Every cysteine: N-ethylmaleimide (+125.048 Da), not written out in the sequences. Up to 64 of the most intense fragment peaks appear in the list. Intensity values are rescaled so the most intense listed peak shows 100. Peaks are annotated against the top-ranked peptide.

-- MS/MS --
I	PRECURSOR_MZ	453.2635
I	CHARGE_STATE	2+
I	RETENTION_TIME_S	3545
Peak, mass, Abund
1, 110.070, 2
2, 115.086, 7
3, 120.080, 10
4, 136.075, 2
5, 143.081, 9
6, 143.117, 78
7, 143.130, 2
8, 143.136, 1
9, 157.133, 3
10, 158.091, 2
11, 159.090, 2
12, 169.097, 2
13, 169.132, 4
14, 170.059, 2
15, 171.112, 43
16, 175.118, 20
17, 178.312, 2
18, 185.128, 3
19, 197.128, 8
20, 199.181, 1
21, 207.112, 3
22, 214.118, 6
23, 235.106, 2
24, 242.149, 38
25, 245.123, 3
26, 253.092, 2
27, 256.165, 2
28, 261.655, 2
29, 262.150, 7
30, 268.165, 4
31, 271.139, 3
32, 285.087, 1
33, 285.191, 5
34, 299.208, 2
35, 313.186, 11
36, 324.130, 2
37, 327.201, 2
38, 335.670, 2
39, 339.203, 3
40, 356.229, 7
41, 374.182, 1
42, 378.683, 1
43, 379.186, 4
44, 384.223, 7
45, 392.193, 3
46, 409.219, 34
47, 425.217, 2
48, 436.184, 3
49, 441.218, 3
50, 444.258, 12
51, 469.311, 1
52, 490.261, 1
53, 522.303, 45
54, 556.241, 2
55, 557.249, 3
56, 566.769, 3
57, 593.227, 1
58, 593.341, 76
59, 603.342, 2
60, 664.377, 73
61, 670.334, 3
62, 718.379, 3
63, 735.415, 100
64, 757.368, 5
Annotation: 175.118 [y1], 262.150 [y2], 409.219 [y3], 522.303 [y4], 261.655 [y4++], 593.341 [y5], 664.377 [y6], 735.415 [y7], 171.112 [b2], 242.149 [b3], 313.186 [b4], 384.223 [b5], 158.091 [y1-NH3], 245.123 [y2-NH3], 392.193 [y3-NH3], 718.379 [y7-NH3], 143.117 [a2], 285.191 [a4], 356.229 [a5], 444.258 [p-H2O++], 115.086 [int AA-CO], 143.081 [int AA], 157.133 [int LA-CO], 185.128 [int LA], 207.112 [int FS-CO], 214.118 [int AAA], 235.106 [int FS], 256.165 [int LAA], 327.201 [int LAAA], 120.080 [imm. F]
Top hit: GLAAAIFSR
Conf.: very strong
PTMs: none
Formula: C41H68N12O11
Calculated monoisotopic mass: 904.5131 Da
Error: -0.7 ppm
Cleavages seen: 7 of 8
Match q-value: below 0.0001
Measured neutral mass: 904.512 Da
Termini: one end was not made by the enzyme
Stretches of unproven order: G1-L2

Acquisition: Organisms in this study: Yarrowia lipolytica and Rhodotorula toruloides. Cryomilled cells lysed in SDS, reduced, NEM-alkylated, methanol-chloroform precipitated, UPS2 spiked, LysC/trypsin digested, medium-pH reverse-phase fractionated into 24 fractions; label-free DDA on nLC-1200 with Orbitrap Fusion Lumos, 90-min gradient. The sample: strain: IFO0880; material: cells; method: label-free data-dependent acquisition, Orbitrap Fusion Lumos. The digesting enzyme was trypsin. The technique used to fragment the peptides was HCD.